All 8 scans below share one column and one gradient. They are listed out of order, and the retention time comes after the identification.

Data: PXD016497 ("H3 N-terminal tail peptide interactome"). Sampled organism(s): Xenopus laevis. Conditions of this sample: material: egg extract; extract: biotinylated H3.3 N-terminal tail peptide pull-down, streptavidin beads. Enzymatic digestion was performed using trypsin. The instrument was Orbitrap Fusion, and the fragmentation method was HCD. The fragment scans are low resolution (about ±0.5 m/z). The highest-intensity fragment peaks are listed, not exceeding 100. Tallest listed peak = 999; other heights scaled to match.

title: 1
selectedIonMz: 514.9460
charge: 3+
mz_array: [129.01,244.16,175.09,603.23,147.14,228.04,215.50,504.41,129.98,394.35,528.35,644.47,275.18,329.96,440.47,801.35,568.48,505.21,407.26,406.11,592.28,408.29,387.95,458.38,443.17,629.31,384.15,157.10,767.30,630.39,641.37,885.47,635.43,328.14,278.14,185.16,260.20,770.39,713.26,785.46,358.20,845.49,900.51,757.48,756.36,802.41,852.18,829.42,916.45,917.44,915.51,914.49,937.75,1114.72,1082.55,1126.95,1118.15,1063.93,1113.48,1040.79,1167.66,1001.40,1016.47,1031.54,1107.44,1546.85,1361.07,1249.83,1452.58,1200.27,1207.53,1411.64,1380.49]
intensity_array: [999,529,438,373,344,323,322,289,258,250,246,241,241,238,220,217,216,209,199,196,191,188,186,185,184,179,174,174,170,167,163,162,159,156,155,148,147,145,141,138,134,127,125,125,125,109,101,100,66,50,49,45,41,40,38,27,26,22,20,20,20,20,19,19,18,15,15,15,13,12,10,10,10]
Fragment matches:
- 129.01: b2 2+
- 157.10: y1-H2O
- 175.09: y1
- 215.50: y3 2+
- 228.04: a2
- 329.96: y5 2+
- 394.35: y6 2+
- 443.17: b7 2+
- 528.35: y4-NH3
- 635.43: b10 2+ or y10-H2O 2+
- 641.37: y5-NH3
- 644.47: y10 2+
- 756.36: b6
- 770.39: y6-NH3
- 885.47: b7
- 916.45: y7
- 1113.48: b9
First choice: VRELEEELDRVR (confident)
RT (min): 19.6

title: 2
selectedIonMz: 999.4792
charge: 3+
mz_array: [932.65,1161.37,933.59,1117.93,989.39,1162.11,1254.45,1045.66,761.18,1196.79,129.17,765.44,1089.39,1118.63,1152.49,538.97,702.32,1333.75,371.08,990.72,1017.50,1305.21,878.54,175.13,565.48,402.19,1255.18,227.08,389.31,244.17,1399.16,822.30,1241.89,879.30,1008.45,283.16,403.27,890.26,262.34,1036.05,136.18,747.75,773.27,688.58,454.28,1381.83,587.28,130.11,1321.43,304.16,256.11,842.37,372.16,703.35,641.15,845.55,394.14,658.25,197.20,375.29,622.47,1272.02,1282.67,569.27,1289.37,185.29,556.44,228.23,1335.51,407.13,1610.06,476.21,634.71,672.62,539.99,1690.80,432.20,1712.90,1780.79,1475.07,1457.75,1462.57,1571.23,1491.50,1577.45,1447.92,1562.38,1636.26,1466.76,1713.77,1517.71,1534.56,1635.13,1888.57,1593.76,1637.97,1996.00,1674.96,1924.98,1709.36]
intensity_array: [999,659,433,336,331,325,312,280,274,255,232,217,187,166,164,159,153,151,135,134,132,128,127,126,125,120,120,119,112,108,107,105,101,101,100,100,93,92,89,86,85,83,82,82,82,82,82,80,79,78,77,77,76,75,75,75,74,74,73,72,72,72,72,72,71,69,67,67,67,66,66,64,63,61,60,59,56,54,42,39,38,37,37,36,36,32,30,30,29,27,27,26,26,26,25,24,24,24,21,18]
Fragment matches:
- 136.18: immonium Y
- 175.13: y1
- 227.08: b2-H2O
- 256.11: y2-H2O
- 304.16: a3
- 371.08: b4-H2O
- 389.31: b4
- 402.19: y3
- 454.28: b10 2+
- 565.48: y10 2+
- 587.28: b6-H2O
- 658.25: b7-H2O
- 702.32: y6
- 703.35: y6 M+1
- 761.18: y13 2+
- 773.27: y7
- 932.65: y16 2+
- 989.39: y17 2+
- 1045.66: y18 2+
- 1089.39: y19 2+
- 1117.93: y20 2+
- 1152.49: y21-H2O 2+ or y21-NH3 2+
- 1161.37: y21 2+
- 1196.79: y22 2+
- 1254.45: y23 2+
First choice: [+42.0106]-SDSGTDASGSLIPMDLYDRVTAQGDKVR (confident)
RT (min): 85.9

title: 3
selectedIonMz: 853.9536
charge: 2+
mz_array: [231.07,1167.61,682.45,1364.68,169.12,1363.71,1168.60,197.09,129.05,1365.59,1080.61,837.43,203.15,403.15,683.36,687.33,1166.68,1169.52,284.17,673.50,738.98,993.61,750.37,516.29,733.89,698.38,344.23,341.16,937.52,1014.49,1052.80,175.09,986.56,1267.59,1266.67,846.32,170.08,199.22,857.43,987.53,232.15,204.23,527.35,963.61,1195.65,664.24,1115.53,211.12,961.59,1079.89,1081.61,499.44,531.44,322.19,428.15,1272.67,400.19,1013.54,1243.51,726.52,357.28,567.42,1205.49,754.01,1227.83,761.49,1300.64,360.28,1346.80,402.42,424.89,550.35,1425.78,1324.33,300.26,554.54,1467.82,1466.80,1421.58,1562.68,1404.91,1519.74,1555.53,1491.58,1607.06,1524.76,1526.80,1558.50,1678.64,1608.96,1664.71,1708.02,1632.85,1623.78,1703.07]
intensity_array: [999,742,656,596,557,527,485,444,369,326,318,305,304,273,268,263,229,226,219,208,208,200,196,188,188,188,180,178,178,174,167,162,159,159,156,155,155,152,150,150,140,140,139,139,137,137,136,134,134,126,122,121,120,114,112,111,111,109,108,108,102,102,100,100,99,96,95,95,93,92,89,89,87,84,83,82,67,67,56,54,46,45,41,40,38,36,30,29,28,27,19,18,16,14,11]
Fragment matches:
- 129.05: y1-H2O
- 203.15: a2
- 231.07: b2
- 344.23: b3
- 403.15: y4
- 516.29: y5
- 682.45: y14 2+
- 738.98: y15 2+
- 750.37: y7
- 837.43: y8
- 993.61: y10
- 1080.61: y11
- 1081.61: y11 M+1
- 1167.61: y12
- 1168.60: y12 M+1
- 1266.67: y13
- 1363.71: y14
First choice: TEIPVSSGVSSFIGQAK (confident)
RT (min): 66.1

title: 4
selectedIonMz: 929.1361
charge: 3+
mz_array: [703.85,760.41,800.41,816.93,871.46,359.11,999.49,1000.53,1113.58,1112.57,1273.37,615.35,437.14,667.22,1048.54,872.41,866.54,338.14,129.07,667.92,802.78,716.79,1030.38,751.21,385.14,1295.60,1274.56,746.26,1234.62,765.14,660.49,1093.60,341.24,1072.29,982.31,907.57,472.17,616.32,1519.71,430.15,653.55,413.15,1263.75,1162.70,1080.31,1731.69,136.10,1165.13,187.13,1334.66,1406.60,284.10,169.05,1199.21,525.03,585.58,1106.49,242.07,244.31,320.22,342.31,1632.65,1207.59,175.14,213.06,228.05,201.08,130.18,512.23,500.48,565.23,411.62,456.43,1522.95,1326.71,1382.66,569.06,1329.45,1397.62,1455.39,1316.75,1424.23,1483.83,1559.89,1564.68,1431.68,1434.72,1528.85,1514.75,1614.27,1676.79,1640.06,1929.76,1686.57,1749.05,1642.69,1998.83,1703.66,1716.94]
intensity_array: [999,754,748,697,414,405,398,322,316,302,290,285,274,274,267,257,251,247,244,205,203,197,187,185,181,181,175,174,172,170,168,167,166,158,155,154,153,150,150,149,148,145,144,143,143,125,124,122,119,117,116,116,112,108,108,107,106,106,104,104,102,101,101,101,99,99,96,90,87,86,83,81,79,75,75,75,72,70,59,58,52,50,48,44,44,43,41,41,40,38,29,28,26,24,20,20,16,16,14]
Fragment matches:
- 129.07: b2
- 136.10: immonium Y
- 175.14: y1
- 242.07: b3
- 341.24: y3-H2O
- 359.11: y3
- 413.15: y4-NH3
- 430.15: y4
- 500.48: y10 2+
- 615.35: y6
- 616.32: y6 M+1
- 800.41: y8
- 871.46: y9
- 872.41: y9 M+1
- 999.49: y10
- 1000.53: y10 M+1
- 1112.57: y11
- 1263.75: y24-H2O 2+
- 1329.45: y25 2+
- 1382.66: y14
- 1676.79: y16
First choice: AGIPADEVKEVYMGNVLQAGQGQAPSR (confident)
RT (min): 66.1

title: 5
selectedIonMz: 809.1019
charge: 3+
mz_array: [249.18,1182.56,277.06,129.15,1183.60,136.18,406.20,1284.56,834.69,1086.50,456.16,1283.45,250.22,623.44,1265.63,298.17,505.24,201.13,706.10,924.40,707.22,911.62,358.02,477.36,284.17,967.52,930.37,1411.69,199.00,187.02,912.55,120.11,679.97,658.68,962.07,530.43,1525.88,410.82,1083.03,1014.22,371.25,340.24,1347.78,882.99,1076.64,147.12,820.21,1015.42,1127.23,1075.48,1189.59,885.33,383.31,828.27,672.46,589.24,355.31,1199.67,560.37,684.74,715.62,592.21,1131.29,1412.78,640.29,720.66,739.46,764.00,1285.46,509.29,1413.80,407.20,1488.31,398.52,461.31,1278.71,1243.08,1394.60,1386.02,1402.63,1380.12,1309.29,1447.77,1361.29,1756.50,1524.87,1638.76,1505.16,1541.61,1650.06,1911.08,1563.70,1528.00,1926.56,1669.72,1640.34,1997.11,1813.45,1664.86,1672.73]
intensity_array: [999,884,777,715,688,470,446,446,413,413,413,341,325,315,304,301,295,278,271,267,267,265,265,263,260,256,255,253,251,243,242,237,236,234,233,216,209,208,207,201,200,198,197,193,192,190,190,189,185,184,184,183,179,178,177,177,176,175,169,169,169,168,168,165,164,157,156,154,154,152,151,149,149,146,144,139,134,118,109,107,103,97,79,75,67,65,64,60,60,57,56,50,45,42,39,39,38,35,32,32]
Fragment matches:
- 120.11: immonium F
- 129.15: y1-H2O
- 136.18: immonium Y
- 147.12: y1
- 249.18: a2
- 277.06: b2
- 371.25: y3-H2O
- 406.20: b3
- 407.20: b3 M+1
- 505.24: b4
- 509.29: y13 3+
- 592.21: y10 2+
- 623.44: y5
- 885.33: y7
- 911.62: y16 2+
- 1182.56: y10
- 1183.60: y10 M+1
- 1283.45: y11
- 1411.69: y12 or b13
- 1524.87: y13
First choice: FEEVVLALLKTPAEFDAYELK (confident)
RT (min): 108.9

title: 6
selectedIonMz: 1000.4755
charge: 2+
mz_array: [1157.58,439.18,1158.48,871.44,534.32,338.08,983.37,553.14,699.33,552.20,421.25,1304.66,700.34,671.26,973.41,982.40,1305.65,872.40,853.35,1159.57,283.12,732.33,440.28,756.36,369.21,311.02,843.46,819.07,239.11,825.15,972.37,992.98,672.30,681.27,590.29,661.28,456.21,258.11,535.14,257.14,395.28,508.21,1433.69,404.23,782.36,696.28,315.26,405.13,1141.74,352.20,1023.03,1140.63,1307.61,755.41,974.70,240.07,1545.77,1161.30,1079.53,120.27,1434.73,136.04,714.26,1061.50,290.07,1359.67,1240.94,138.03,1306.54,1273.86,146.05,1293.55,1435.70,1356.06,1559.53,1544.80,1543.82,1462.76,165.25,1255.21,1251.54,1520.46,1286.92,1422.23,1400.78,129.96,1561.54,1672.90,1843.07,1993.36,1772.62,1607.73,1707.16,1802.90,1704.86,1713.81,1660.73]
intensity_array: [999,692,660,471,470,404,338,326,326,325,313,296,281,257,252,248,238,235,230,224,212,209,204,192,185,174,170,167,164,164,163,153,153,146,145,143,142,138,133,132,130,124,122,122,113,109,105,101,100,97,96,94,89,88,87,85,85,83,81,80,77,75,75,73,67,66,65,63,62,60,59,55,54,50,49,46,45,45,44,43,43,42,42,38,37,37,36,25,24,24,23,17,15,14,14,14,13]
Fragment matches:
- 258.11: y2-H2O
- 283.12: a2
- 311.02: b2
- 404.23: y3
- 421.25: b3-H2O
- 439.18: b3
- 440.28: b3 M+1
- 590.29: y5
- 661.28: y6
- 696.28: b5
- 714.26: y7-H2O
- 732.33: y7
- 843.46: b6 or y8-NH3
- 973.41: y9
- 1140.63: b9 or y11-NH3
- 1157.58: y11
- 1158.48: y11 M+1
- 1251.54: b10-NH3
- 1304.66: y12
- 1305.65: y12 M+1
- 1433.69: y13
- 1434.73: y13 M+1
- 1543.82: y14-H2O
- 1544.80: y14-NH3
- 1672.90: y15-NH3
First choice: YFQQEFPSLQAAGEQEK (confident)
RT (min): 59.1

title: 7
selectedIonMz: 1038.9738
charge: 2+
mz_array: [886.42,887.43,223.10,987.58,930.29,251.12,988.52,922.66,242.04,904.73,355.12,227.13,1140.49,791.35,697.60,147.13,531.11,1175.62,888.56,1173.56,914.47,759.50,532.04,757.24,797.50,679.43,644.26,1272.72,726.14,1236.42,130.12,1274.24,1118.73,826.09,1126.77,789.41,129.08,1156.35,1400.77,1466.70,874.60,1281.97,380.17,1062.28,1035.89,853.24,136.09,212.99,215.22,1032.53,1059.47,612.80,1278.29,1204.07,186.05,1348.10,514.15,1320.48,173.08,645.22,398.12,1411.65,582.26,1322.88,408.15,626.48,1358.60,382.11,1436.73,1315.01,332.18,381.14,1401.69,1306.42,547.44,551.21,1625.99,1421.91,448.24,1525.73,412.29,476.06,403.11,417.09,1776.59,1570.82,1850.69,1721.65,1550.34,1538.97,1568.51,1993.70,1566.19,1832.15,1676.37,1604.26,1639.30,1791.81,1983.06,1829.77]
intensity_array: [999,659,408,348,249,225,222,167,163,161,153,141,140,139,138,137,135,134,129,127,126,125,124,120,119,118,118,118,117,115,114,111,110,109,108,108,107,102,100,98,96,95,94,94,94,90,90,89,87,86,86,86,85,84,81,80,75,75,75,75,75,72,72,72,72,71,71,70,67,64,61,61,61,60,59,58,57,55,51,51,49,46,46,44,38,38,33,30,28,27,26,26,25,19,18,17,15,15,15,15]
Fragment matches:
- 129.08: y1-H2O
- 130.12: y1-NH3
- 147.13: y1
- 227.13: b2
- 355.12: b3
- 412.29: b4
- 757.24: b7
- 789.41: y7
- 886.42: y8
- 887.43: y8 M+1
- 987.58: y9
- 988.52: y9 M+1
- 1173.56: y10
- 1850.69: y16
First choice: [+42.0106]-ALQGDDDFWTPPSESELK (confident)
RT (min): 101.7

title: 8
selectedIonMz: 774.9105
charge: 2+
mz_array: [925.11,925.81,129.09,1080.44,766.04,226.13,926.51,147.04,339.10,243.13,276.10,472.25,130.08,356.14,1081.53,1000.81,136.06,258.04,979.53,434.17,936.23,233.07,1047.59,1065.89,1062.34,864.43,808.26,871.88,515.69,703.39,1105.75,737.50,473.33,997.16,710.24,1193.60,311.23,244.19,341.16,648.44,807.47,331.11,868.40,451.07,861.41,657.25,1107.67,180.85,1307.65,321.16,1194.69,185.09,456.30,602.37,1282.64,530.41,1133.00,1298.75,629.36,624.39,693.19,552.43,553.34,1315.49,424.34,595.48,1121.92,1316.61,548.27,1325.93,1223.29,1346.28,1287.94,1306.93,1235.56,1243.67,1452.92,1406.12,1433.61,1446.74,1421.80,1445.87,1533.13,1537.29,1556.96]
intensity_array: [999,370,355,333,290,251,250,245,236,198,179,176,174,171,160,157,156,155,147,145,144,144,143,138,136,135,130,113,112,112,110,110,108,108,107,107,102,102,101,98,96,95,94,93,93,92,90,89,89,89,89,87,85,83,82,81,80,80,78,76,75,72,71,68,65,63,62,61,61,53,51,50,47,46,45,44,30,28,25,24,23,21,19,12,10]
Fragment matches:
- 129.09: y1-H2O
- 147.04: y1
- 243.13: b2
- 321.16: y3
- 339.10: b3-NH3
- 356.14: b3
- 434.17: y4
- 552.43: b5-H2O
- 648.44: y6
- 657.25: a6
- 766.04: precursor-H2O 2+
- 864.43: y8
- 979.53: y9
- 1080.44: y10
- 1081.53: y10 M+1
- 1193.60: y11
- 1194.69: y11 M+1
- 1315.49: b12
- 1316.61: b12 M+1
First choice: QNLLTDSETLLSSK (confident)
RT (min): 67.7